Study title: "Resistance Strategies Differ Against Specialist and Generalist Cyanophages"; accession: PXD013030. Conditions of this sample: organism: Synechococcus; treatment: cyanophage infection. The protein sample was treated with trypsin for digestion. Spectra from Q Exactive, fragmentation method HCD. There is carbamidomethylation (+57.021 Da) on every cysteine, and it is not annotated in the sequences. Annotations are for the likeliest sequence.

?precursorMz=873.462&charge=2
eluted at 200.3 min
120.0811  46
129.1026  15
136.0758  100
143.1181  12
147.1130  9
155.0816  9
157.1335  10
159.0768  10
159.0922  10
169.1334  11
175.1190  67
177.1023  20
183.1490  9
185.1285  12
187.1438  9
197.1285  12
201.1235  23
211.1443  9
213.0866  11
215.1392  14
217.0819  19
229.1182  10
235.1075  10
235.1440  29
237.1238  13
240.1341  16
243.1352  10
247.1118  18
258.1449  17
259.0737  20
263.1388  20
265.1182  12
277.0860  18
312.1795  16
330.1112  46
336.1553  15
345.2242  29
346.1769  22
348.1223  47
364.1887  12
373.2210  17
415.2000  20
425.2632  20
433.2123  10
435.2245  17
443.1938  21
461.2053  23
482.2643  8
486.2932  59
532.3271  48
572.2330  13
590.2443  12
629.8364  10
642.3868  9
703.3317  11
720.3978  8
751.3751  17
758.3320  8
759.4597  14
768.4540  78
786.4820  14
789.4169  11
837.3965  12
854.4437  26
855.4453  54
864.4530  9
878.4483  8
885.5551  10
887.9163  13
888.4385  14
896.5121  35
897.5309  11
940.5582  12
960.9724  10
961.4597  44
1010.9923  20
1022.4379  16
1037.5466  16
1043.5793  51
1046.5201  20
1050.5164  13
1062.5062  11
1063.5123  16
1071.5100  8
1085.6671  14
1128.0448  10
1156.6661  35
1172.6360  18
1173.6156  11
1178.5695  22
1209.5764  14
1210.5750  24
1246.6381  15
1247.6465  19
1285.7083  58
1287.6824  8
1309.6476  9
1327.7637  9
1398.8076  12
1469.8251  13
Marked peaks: 120.0811 = imm. F, 175.1190 = y1, 213.0866 = b2-CH4SO, 259.0737 = b2-H2O, 277.0860 = b2, 312.1795 = y2, 330.1112 = b3-H2O, 348.1223 = b3, 425.2632 = y3, 433.2123 = a4, 443.1938 = b4-H2O, 461.2053 = b4, 572.2330 = b5-H2O, 590.2443 = b5, 703.3317 = b6, 768.4540 = y6, 864.4530 = parent-H2O++, 896.5121 = y7, 1043.5793 = y8, 1156.6661 = y9, 1285.7083 = y10, 1398.8076 = y11, 1469.8251 = y12
What it could be:
  EM[Oxidation]AIELFQPFVIHR - confident
PTMs: oxidation on M2
Intensity explained: 34%
Bond coverage: 10 of 13
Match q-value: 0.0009
Measured neutral mass: 1744.909 Da
Order not fixed by the main ion series: E1-M2, P9-V11